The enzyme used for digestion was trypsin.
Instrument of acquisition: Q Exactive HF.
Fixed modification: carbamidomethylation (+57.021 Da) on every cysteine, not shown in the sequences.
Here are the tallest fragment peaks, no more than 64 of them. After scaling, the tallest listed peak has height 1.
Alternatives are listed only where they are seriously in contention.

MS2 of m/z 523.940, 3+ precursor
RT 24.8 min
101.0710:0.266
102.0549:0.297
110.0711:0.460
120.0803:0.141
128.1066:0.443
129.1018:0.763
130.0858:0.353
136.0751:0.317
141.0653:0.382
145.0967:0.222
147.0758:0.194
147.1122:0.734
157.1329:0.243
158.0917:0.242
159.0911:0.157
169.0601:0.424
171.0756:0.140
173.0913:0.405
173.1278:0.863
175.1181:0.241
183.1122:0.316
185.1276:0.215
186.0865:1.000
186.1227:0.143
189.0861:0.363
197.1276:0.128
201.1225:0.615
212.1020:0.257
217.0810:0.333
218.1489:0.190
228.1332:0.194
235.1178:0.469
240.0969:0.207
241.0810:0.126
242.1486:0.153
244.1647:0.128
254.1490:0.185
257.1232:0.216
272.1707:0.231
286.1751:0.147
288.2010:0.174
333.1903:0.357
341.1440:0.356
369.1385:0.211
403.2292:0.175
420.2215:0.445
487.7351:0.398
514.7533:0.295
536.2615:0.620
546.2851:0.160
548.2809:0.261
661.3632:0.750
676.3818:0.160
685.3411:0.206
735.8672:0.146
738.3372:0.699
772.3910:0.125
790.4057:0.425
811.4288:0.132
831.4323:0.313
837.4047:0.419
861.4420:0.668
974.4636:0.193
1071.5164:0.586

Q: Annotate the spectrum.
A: 147.1122: y1; 218.1489: y2; 145.0967: y3^2; 403.2292: y4; 738.3372: y7; 837.4047: y8; 974.4636: y9; 487.7351: y9^2; 1071.5164: y10; 536.2615: y10^2; 685.3411: y13^2; 735.8672: y14^2; 201.1225: b2; 129.1018: y1-18; 130.0858: y1-17; 183.1122: b2-18; 254.1490: b3-18; 173.1278: a2; 244.1647: a3; 257.1232: internal NAA; 286.1751: internal TAL; 110.0711: H immonium; 136.0751: Y immonium

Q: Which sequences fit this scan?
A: VTALNPHVGYDNAAK [99%]